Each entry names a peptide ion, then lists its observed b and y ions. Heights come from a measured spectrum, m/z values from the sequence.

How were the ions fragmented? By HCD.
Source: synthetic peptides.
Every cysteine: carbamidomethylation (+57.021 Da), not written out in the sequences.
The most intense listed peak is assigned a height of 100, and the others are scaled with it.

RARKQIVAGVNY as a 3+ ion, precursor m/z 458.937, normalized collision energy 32
182.081 21 y1
256.674 1 b4(2+)
296.124 5 y2
320.704 1 b5(2+)
377.246 2 b6(2+)
384.247 1 b3
426.780 6 b7(2+)
462.299 7 b8(2+)
490.809 100 b9(2+)
540.343 43 b10(2+)
597.365 60 b11(2+)
980.611 1 b9

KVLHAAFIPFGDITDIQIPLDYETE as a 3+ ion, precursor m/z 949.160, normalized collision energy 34
148.060 56 y1
228.171 2 b2
249.108 100 y2
310.698 3 b6(2+)
341.255 2 b3
378.151 4 y3
384.232 5 b7(2+)
440.774 5 b8(2+)
478.314 7 b4
489.300 3 b9(2+)
541.214 3 y4
549.351 8 b5
562.834 2 b10(2+)
620.388 9 b6
648.859 24 b12(2+)
705.401 7 b13(2+)
755.924 6 b14(2+)
767.456 22 b7
813.438 29 b15(2+)
866.378 29 y7
869.980 14 b16(2+)
880.540 70 b8
934.009 28 b17(2+)
977.593 3 b9
979.462 4 y8
990.551 16 b18(2+)
1124.661 3 b10
1153.133 2 b21(2+)
1296.710 5 b12
1409.794 1 b13

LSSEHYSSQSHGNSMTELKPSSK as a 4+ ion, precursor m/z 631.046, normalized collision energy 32
147.113 10 y1
201.123 16 b2
209.618 1 y4(2+)
234.145 11 y2
273.666 4 y5(2+)
321.177 8 y3
330.208 14 y6(2+)
394.729 2 y7(2+)
417.198 2 b4
418.230 100 y4
445.253 9 y8(2+)
472.204 2 b13(3+)
472.570 8 y13(3+)
501.215 5 b14(3+)
501.580 5 y14(3+)
510.773 1 y9(2+)
546.325 25 y5
554.257 11 b5
573.277 2 y16(3+)
578.578 2 b16(3+)
602.288 12 y17(3+)
611.311 3 y11(2+)
639.822 13 y12(2+)
650.781 5 b12(2+)
656.642 7 y18(3+)
659.409 24 y6
702.329 25 y19(3+)
707.803 10 b13(2+)
717.320 8 b6
734.336 3 b20(3+)
745.343 5 y20(3+)
751.319 40 b14(2+)
763.346 3 b21(3+)
774.354 20 y21(3+)
788.451 14 y7
792.357 5 b22(3+)
803.364 31 y22(3+)
804.352 14 b7
816.839 9 b15(2+)
867.363 7 b16(2+)
889.499 18 y8
891.384 3 b8
902.928 9 y17(2+)
931.884 24 b17(2+)
984.460 9 y18(2+)
988.426 7 b18(2+)
1019.443 3 b9
1106.475 5 b10
1204.543 1 y22(2+)
1243.534 1 b11
1278.636 4 y12
1414.598 1 b13

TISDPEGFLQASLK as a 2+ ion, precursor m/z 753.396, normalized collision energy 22
147.113 3 y1
215.139 71 b2
260.197 3 y2
302.171 12 b3
347.229 7 y3
417.198 40 b4
418.266 9 y4
545.301 76 y10(2+)
546.325 7 y5
602.814 15 y11(2+)
643.293 4 b6
646.330 42 y12(2+)
659.409 11 y6
700.315 2 b7
702.872 5 y13(2+)
806.477 4 y7
847.383 5 b8
863.499 15 y8
960.467 3 b9
992.541 6 y9
1088.526 4 b10
1089.594 99 y10
1159.563 4 b11
1204.621 17 y11
1246.595 1 b12
1291.653 100 y12
1359.679 1 b13

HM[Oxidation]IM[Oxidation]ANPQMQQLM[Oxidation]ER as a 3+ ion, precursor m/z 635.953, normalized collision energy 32
175.119 13 y1
273.114 14 b4(2+)
285.102 19 b2
304.162 8 y2
365.654 12 b6(2+)
398.186 18 b3
414.181 21 b7(2+)
451.197 17 y3
476.223 3 y7(2+)
478.210 8 b8(2+)
543.730 8 b9(2+)
545.221 18 b4
564.281 25 y4
588.779 37 y9(2+)
616.258 16 b5
692.340 36 y5
730.301 100 b6
820.398 45 y6
951.439 54 y7
955.412 12 b8
1079.497 6 y8
1086.453 3 b9
1176.550 7 y9

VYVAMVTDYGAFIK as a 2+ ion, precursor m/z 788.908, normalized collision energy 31
147.113 7 y1
260.197 5 y2
263.139 100 b2
362.207 34 b3
407.265 11 y3
433.245 15 b4
478.302 5 y4
535.324 15 y5
564.285 10 b5
663.353 1 b6
698.387 27 y6
813.414 16 y7
914.462 56 y8
1013.530 44 y9
1144.571 33 y10
1215.608 47 y11
1314.676 20 y12
1477.740 1 y13

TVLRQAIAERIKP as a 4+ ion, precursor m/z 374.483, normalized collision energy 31
116.071 100 y1
201.123 12 b2
244.166 4 y2
257.179 2 y4(2+)
276.176 1 y7(3+)
299.687 2 b5(2+)
357.219 3 y6(2+)
394.575 2 y10(3+)
427.266 3 b8(2+)
432.270 22 y11(3+)
465.293 4 y12(3+)
513.351 4 y4
591.359 25 y10(2+)
598.367 43 b5
642.393 11 y5
647.901 7 y11(2+)
713.430 40 y6
826.515 4 y7

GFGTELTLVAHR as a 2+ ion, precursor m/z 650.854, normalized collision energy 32
175.119 24 y1
205.097 25 b2
262.119 14 b3
312.178 19 y2
348.711 1 y6(2+)
363.166 9 b4
383.215 50 y3
405.253 4 y7(2+)
469.775 5 y8(2+)
482.283 44 y4
492.209 5 b5
520.298 7 y9(2+)
548.809 19 y10(2+)
595.367 45 y5
605.293 3 b6
622.343 4 y11(2+)
696.415 100 y6
706.341 3 b7
809.499 64 y7
819.425 1 b8
918.493 1 b9
938.542 41 y8
989.530 1 b10
1039.589 10 y9
1096.611 30 y10
1126.589 1 b11